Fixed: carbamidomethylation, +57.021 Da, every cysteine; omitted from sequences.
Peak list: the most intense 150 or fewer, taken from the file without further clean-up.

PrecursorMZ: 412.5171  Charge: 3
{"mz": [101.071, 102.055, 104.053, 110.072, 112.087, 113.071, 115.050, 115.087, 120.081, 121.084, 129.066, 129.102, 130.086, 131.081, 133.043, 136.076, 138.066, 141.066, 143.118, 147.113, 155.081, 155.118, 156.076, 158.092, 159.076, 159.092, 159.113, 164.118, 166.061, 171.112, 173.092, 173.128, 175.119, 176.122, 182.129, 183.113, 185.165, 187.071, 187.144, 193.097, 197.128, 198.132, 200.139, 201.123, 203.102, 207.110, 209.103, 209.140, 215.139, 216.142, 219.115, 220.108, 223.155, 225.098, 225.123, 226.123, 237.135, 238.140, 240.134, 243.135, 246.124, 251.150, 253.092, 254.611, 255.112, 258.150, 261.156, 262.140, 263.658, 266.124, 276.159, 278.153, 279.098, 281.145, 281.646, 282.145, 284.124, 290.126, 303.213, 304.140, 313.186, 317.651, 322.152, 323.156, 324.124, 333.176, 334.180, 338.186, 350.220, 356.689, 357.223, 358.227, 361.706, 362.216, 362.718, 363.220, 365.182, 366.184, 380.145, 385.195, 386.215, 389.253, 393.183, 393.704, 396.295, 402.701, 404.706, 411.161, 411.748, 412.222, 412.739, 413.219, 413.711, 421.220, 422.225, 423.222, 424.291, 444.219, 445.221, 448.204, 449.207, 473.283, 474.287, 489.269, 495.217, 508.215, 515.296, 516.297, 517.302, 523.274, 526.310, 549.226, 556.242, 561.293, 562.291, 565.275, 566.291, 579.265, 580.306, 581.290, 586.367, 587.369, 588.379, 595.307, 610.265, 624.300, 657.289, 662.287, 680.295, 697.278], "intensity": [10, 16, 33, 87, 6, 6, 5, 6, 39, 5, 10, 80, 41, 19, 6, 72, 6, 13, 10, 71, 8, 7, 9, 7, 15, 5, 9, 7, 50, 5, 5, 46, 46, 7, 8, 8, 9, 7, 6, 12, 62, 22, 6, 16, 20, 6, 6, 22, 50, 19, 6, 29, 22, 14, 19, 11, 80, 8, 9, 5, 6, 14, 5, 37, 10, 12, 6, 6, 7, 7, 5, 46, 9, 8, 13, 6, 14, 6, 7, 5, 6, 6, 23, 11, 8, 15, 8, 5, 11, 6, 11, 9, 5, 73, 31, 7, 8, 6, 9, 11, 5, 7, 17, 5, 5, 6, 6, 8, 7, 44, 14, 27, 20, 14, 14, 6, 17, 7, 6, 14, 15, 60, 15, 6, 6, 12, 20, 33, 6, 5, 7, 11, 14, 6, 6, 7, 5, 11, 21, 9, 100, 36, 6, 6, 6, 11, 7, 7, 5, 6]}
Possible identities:
1) PSHADATYDMK (99%)
Modifications: none | Molecular formula: C52H78N14O19S | Theoretical neutral mass: 1234.5288 Da | Explained intensity: 23% | Bond coverage: 6 of 10 | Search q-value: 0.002 | Precursor neutral mass: 1234.529 Da
Fragment annotation:
- 147.11: y1
- 278.15: y2
- 556.24: y4
- 657.29: y5
- 322.15: b3
- 508.22: b5
- 254.61: b5²⁺
- 680.30: b7
- 129.10: y1-H2O
- 130.09: y1-NH3
- 304.14: b3-H2O
- 662.29: b7-H2O
- 380.15: internal TYD
- 411.16: internal SHAD
- 104.05: Imm-M
- 110.07: Imm-H
- 136.08: Imm-Y
- 255.11: b5²⁺ iso1
- 323.16: b3 iso1

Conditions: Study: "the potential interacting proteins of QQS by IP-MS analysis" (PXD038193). The sample was prepared from Arabidopsis thaliana. Proteolysis: trypsin. How were the spectra acquired? On LTQ, using HCD.